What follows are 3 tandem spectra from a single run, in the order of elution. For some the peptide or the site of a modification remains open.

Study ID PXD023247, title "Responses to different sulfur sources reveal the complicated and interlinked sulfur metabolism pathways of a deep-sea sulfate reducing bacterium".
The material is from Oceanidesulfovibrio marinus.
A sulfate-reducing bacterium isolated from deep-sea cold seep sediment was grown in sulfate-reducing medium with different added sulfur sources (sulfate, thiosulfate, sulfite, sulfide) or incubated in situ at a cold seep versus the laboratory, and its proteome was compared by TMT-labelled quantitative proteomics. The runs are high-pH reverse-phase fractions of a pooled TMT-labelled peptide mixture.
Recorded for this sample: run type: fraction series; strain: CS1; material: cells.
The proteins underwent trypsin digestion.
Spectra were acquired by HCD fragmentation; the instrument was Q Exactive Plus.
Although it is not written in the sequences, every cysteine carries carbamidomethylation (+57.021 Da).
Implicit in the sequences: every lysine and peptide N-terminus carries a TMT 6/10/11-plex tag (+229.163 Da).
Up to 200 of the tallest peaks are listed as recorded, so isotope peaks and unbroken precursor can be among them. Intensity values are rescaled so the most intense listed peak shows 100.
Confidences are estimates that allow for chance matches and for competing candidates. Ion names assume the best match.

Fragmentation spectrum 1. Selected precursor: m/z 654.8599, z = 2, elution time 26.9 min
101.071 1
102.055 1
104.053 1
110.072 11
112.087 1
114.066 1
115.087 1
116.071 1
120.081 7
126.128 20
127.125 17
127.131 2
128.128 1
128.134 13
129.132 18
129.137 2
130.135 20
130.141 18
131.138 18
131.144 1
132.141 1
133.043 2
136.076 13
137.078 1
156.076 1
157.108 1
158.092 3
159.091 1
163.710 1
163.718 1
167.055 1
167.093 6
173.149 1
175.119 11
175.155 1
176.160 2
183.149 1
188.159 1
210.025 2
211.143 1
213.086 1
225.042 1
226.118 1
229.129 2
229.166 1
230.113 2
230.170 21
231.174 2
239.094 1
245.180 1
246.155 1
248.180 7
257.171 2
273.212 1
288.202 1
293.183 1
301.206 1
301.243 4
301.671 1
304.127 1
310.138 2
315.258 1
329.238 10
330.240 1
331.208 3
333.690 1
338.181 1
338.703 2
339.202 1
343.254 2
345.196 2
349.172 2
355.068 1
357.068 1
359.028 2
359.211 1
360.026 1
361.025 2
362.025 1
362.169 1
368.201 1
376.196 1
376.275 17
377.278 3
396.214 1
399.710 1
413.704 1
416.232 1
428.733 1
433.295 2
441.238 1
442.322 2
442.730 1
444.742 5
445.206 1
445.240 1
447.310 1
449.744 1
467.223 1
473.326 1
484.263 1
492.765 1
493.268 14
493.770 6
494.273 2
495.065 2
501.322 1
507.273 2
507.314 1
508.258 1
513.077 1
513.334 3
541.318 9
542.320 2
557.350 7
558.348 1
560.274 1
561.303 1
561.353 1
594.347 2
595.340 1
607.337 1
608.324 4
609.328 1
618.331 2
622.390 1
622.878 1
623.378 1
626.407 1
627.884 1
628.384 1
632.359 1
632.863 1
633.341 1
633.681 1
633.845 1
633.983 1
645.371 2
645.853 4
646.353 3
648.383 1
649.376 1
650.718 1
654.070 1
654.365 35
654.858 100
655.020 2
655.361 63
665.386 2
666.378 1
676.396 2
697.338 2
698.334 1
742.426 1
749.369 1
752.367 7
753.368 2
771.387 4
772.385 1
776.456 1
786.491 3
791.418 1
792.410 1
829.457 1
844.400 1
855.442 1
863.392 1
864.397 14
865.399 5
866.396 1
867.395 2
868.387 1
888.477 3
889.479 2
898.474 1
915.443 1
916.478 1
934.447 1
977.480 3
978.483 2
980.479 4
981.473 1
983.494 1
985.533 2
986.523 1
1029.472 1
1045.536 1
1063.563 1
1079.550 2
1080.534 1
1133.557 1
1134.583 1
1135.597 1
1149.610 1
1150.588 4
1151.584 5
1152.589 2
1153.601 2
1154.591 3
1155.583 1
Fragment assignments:
* 654.858 = precursor^2+
* 655.361 = precursor^2+ iso1
* 230.170 = whole tag
* 130.135 = tag reporter
* 126.128 = tag reporter
* 130.141 = tag reporter
* 129.132 = tag reporter
* 131.138 = tag reporter
* 127.125 = tag reporter
* 128.134 = tag reporter
* 175.119 = y1
* 329.238 = b1
* 557.350 = b3
* 752.367 = y7
* 120.081 = imm F
* 301.243 = a1
* 645.853 = precursor-18^2+
* 980.479 = y9
* 646.353 = precursor-18^2+ iso1
* 158.092 = y1-17
* 231.174 = whole tag iso1
* 129.137 = tag reporter
* 442.322 = b2
* 127.131 = tag reporter
* 753.368 = y7 iso1
* 867.395 = y8
* 229.129 = y2-17
* 128.128 = tag reporter
* 246.155 = y2
* 558.348 = b3 iso1
* 898.474 = b7-18
* 112.087 = imm R-17
* 132.141 = tag reporter iso1
* 330.240 = b1 iso1
* 131.144 = tag reporter
* 157.108 = y1-18
* 376.196 = y3-17
* 1063.563 = b8
* 742.426 = b5
* 829.457 = b6
Best match: VIDANSSFAR
Est. probability: 0.80

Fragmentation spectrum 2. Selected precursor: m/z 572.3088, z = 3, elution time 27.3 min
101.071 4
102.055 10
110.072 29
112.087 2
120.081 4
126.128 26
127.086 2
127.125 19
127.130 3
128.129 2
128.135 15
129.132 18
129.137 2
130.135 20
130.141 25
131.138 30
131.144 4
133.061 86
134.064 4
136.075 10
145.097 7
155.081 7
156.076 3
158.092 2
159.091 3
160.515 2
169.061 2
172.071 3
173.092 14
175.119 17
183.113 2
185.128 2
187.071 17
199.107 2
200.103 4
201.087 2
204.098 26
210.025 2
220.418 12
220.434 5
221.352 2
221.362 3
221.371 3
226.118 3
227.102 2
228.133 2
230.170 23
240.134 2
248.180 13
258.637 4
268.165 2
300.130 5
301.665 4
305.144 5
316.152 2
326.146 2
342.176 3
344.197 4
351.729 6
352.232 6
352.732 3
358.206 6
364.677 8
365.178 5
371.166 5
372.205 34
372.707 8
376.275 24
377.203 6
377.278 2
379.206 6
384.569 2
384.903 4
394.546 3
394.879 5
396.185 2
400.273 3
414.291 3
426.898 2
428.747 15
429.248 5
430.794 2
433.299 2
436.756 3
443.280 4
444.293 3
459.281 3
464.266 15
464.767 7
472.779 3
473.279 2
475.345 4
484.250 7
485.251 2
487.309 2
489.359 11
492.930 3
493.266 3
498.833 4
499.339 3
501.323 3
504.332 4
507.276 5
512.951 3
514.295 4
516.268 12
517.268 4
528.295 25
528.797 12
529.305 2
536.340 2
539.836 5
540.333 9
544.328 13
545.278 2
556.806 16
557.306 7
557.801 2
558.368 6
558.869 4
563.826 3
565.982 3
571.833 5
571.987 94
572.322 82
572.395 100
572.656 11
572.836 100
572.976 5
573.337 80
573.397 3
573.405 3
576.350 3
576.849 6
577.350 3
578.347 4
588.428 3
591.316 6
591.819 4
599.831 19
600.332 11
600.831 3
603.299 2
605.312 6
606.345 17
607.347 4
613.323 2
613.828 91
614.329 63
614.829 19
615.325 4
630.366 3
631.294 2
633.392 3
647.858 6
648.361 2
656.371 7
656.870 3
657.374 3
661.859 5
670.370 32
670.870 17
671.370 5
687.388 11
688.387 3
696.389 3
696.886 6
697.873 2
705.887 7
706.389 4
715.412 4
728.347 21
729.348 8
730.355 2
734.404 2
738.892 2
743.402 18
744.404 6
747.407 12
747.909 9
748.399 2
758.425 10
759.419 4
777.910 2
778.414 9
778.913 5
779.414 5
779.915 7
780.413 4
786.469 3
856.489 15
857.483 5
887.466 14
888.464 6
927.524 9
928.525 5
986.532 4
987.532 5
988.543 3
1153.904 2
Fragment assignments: none made
Best match: none found

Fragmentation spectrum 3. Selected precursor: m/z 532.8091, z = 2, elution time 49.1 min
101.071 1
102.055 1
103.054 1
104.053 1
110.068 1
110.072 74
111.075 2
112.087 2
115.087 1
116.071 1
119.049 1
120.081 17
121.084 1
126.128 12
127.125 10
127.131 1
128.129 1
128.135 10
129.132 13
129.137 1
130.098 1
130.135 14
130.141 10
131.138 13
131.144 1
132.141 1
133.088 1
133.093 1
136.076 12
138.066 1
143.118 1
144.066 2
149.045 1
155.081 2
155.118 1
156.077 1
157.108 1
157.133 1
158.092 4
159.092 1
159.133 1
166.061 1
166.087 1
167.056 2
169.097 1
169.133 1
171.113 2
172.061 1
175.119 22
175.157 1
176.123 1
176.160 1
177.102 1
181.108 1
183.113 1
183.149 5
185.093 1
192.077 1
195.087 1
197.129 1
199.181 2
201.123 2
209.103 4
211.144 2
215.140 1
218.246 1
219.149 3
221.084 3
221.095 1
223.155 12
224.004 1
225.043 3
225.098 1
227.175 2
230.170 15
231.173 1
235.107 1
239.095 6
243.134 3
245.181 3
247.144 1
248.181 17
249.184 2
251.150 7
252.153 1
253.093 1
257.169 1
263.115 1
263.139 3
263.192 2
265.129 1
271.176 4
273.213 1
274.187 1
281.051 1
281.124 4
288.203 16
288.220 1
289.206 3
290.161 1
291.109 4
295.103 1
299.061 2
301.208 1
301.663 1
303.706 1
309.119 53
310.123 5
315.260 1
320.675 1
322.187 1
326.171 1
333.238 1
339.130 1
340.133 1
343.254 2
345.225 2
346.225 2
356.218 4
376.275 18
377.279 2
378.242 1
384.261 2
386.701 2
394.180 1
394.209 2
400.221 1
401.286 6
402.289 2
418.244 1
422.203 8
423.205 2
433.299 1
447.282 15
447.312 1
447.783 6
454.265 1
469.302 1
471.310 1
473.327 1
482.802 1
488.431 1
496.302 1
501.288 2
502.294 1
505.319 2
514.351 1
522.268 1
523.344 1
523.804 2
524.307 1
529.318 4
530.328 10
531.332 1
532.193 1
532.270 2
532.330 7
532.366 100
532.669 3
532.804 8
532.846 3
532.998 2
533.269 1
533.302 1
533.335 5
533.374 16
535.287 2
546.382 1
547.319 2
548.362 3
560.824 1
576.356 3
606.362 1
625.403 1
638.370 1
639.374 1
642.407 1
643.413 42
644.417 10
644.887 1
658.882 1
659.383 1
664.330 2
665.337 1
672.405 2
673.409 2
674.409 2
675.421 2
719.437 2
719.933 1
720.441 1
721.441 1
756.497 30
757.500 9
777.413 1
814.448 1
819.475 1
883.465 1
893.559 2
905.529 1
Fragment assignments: none made
Best match: no peptide assigned